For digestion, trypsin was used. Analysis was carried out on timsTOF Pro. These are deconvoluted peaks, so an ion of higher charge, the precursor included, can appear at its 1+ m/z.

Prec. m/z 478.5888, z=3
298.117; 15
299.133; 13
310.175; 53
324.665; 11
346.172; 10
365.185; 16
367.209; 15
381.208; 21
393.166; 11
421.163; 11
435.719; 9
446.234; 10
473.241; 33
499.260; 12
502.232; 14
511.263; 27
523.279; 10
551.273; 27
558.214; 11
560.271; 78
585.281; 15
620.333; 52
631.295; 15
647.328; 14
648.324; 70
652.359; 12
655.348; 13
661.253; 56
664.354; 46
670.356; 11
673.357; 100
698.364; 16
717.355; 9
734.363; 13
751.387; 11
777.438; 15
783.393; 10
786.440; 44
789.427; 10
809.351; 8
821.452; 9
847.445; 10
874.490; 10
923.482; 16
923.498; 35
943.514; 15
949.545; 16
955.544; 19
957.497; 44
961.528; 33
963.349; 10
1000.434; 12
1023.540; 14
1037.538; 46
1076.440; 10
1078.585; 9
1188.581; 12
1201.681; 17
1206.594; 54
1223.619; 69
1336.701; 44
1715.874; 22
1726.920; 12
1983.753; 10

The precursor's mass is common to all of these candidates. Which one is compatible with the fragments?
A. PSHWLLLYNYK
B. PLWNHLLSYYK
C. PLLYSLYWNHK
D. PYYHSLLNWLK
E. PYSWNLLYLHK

B. Matched b and y ions per candidate: 2 for A, 15 for B, 2 for C, 1 for D and 1 for E.

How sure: 0.99
Annotated peaks: {"y2": 310.18, "y3": 473.24, "y4": 560.27, "y5": 673.36, "y6": 786.44, "y7": 923.50, "y8": 1037.54, "y9": 1223.62, "y10": 1336.70, "b4": 511.26, "b5": 648.32, "b5²⁺": 324.67, "b6²⁺": 381.21, "b7": 874.49, "b8": 961.53, "y5-H2O": 655.35, "y9-NH3": 1206.59, "b5-NH3": 631.30, "b8-H2O": 943.51, "a5": 620.33, "int. LWNH": 551.27}